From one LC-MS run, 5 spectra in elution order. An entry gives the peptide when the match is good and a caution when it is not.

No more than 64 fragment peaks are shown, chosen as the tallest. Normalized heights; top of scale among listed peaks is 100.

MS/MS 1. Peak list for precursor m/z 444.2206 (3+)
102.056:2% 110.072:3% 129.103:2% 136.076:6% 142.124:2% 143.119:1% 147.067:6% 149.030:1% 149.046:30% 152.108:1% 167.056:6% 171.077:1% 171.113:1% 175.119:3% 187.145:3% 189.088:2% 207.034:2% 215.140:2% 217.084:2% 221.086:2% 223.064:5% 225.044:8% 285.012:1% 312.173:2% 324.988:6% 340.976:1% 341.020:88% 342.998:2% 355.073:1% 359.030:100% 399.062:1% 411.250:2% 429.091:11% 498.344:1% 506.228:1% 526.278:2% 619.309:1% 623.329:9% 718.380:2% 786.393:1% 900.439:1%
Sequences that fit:
1. LTSENYPDVHR (prob. 90%)
Labelled peaks: 102.06 (imm. E) | 110.07 (imm. H) | 136.08 (imm. Y) | 175.12 (y1) | 187.15 (a2) | 215.14 (b2) | 411.25 (y3) | 526.28 (y4) | 623.33 (y5) | 786.39 (y6) | 900.44 (y7)

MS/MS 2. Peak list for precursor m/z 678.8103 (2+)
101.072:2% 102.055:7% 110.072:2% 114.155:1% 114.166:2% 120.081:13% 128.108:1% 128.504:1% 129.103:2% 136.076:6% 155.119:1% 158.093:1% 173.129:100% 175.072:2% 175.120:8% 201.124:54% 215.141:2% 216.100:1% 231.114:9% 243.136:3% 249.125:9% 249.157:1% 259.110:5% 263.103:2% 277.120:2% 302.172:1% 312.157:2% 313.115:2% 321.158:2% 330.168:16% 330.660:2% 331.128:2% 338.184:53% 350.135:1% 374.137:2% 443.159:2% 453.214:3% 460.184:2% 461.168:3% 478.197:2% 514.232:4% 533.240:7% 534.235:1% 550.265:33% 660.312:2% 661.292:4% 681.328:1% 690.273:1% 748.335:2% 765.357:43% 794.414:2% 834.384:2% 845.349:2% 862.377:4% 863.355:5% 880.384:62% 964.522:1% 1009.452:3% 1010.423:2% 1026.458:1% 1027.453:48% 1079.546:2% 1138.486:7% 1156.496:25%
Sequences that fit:
1. ISEDEKEM(+15.99)MTK (prob. 35%)
2. ISEDEKEMM(+15.99)TK (prob. 25%)
Labelled peaks, assuming the first: 102.06 (imm. E) | 129.10 (y1-H2O) | 173.13 (a2) | 201.12 (b2) | 302.17 (a3) | 312.16 (b3-H2O) | 330.17 (b3) | 514.23 (y8++) | 1009.45 (y8-H2O) | 1010.42 (y8-NH3) | 1027.45 (y8) | 1138.49 (y9-H2O) | 1156.50 (y9)

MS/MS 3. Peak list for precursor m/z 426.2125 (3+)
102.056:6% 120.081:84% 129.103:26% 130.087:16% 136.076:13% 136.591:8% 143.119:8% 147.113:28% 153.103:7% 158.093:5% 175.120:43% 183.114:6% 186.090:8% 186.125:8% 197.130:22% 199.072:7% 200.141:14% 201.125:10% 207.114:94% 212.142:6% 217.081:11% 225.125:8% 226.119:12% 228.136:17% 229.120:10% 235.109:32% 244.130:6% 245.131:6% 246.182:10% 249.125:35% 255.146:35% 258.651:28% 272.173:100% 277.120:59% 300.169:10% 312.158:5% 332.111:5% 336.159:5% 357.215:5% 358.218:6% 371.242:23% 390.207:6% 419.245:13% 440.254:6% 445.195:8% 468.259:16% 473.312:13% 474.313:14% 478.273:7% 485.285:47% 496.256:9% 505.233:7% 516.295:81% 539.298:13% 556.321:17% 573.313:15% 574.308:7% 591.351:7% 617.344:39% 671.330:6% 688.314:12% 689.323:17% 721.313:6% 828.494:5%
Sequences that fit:
1. FEIDTDANVPR (prob. 99%)
Labelled peaks: 102.06 (imm. E) | 120.08 (imm. F) | 136.59 (y2++) | 158.09 (y1-NH3) | 175.12 (y1) | 186.09 (internal AN) | 186.13 (y3++) | 197.13 (internal VP) | 199.07 (internal DT-H2O) | 201.13 (internal ID-CO) | 217.08 (internal DT) | 229.12 (internal ID) | 249.13 (a2) | 255.15 (y2-NH3) | 272.17 (y2) | 277.12 (b2) | 332.11 (internal DTD) | 371.24 (y3) | 390.21 (b3) | 445.20 (internal IDTD) | 468.26 (y4-NH3) | 485.29 (y4) | 505.23 (b4) | 539.30 (y5-NH3) | 556.32 (y5) | 721.31 (b6)

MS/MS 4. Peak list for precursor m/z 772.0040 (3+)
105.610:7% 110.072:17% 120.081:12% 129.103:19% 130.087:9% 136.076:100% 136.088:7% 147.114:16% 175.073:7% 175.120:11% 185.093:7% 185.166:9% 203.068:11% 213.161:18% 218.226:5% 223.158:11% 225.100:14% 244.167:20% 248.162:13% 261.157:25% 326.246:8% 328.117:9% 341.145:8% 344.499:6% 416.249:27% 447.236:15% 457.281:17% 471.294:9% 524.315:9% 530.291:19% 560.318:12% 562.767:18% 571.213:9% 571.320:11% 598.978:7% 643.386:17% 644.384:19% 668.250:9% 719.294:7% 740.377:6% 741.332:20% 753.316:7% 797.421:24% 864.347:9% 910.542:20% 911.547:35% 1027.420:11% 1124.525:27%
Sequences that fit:
1. SDDPSSFQYYPDDPENPVNK (prob. 90%)
Labelled peaks: 120.08 (imm. F) | 129.10 (y1-H2O) | 130.09 (y1-NH3) | 136.08 (imm. Y) | 147.11 (y1) | 175.07 (a2) | 185.09 (internal PS) | 203.07 (b2) | 261.16 (y2) | 328.12 (internal DDP) | 341.15 (internal PEN) | 457.28 (y4) | 562.77 (y10++) | 571.21 (b6-H2O) | 571.32 (y5) | 797.42 (y7) | 864.35 (b8) | 1027.42 (b9) | 1124.53 (y10)

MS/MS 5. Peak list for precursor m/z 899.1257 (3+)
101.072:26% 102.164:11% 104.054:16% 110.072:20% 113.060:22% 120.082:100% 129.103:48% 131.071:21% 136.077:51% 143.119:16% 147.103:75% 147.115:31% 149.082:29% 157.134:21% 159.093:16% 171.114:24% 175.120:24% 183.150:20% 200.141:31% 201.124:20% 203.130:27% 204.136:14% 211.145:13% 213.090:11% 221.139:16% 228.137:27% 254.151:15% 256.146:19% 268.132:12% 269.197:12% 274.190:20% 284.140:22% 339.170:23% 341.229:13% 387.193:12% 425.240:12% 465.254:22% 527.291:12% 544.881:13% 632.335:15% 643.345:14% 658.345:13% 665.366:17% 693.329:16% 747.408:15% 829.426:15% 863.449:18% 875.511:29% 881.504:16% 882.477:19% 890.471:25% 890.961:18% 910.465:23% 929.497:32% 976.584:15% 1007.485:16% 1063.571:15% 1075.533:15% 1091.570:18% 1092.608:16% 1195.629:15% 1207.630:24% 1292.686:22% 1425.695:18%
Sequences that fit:
1. (-17.03)-QQVYTPLTQIDFSQSLVSQLDSSK (prob. 90%)
Labelled peaks: 101.07 (imm. Q) | 120.08 (imm. F) | 129.10 (y1-H2O) | 136.08 (imm. Y) | 147.12 (y1) | 339.17 (b3) | 863.45 (y8) | 1063.57 (y10) | 1292.69 (y23++) | 1425.70 (y13)

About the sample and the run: The sample analysed here came from Saccharomyces cerevisiae. The study screens AMPylated (and phosphorylated) proteins in yeast mitochondria from wild-type cells and cells lacking the SelO-family AMPylase Fmp40. Percoll-purified mitochondria from both strains were analysed label-free, alongside Trx3-myc pull-downs from both backgrounds. A role for Atp16 serine 29 modification in ATP synthase coupling was then tested with point mutants. Percoll-gradient purified mitochondria from YPGlyA-grown cells, guanidine lysis, acetone precipitation, tryptic digestion; Evosep One with Orbitrap Exploris 480, DDA positive mode; searches include phosphoadenosine (HKSTY) and phosphorylation variable modifications. Conditions of this sample: material: mitochondria; genotype: fmp40 deletion; method: Orbitrap Exploris 480, DDA positive mode. Proteolysis: trypsin. Fragmentation mode: HCD.